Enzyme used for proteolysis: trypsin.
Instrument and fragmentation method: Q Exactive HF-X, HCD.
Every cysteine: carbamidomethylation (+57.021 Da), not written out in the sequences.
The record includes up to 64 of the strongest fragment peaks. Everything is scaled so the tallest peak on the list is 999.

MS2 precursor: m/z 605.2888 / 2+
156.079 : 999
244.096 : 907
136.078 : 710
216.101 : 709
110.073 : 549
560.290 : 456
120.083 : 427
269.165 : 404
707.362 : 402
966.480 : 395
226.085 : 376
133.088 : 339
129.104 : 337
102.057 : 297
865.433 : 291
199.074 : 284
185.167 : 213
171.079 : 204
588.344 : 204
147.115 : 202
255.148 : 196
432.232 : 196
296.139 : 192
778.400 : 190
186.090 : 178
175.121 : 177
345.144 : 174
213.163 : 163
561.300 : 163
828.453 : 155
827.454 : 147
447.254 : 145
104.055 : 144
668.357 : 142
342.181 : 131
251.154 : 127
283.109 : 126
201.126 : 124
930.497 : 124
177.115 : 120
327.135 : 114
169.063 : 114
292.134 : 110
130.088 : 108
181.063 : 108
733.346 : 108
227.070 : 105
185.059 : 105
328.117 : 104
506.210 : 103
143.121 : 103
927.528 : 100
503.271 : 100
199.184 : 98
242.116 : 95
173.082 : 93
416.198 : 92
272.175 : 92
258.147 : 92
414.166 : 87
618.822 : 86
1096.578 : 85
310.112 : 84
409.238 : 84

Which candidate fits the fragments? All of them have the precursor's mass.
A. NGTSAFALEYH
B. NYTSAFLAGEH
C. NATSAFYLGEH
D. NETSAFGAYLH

Answer: D
In terms of matched b and y ions, the counts are 1 for A, 2 for B, 2 for C and 11 for D.

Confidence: 99%
Annotation: 102.06 is imm(E) | 110.07 is imm(H) | 120.08 is imm(F) | 136.08 is imm(Y) | 156.08 is y1 | 216.10 is a2 | 226.09 is b2-H2O | 227.07 is b2-NH3 | 244.10 is b2 | 251.15 is y2-H2O | 269.17 is y2 | 292.13 is internal GAY | 327.14 is b3-H2O | 328.12 is b3-NH3 | 345.14 is b3 | 414.17 is b4-H2O | 432.23 is y3 | 503.27 is y4 | 560.29 is y5 | 707.36 is y6 | 778.40 is y7 | 865.43 is y8 | 966.48 is y9